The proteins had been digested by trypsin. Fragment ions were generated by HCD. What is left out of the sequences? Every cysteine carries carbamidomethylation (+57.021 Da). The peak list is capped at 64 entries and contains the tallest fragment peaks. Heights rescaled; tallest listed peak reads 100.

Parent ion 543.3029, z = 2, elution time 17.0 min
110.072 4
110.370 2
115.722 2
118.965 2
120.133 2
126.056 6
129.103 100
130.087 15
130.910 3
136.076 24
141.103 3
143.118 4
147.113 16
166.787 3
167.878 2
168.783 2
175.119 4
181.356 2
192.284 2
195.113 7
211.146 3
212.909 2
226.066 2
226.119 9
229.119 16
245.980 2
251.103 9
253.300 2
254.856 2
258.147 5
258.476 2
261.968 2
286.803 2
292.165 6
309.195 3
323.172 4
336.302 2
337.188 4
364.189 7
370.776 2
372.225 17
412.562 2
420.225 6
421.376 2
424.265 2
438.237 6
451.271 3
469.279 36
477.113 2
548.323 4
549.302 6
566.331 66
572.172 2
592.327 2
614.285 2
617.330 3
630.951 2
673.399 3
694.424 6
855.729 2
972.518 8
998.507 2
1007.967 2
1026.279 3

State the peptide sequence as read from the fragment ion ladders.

Precursor neutral mass is 1084.591 Da (m/z 543.3029, charge state 2+).

The y series goes from the C-terminus, and its starting value is water plus a proton (19.018):
y1 147.113: +128.095 = K
y3 372.225: +225.112 = a mass that would fit P + Q
y4 469.279: +97.054 = P
y5 566.331: +97.052 = P
y6 694.424: +128.093 = K
y8 972.518: +278.094 = a mass that would fit D + Y, or F + M, or M + M(+15.99)
Whole peptide (MH+) minus the last y ion: 113.08 = L/I

b ions in order from the N-terminus, measured from a proton (1.007):
b2 229.119: +228.112 = a mass that would fit D + L/I, or E + V, or M + P
b(n) 617.330: +388.211 = a stretch of undetermined residues

b 229.119 plus y 972.518 differs from the neutral mass plus two protons by 115.03 = perhaps D
b 229.119 plus y 694.424 differs from the neutral mass plus two protons by 163.06 = Y

Reading, N- to C-terminus: L(115.03 Da)YKPP(225.112 Da)K (unresolved stretches are given as masses). L = Leu or Ile.

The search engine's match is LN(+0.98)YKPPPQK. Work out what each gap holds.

N(+0.98) accounts for the 115.03 gap (calc. 115.027).
PQ accounts for the 225.112 gap (calc. 225.111).
Peptide mass: 1084.592 Da (calculated).

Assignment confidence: secure, 99%
Assignments:
129.103 → y1-H2O
130.087 → y1-NH3
136.076 → imm Y
147.113 → y1
195.113 → int(PP)
226.119 → int(PQ)
229.119 → b2
258.147 → y2-NH3
292.165 → int(YK)
323.172 → int(PPQ)
364.189 → a3
372.225 → y3
420.225 → int(PPPQ)
451.271 → y4-H2O
469.279 → y4
549.302 → y5-NH3
566.331 → y5
617.330 → b5
694.424 → y6
972.518 → y8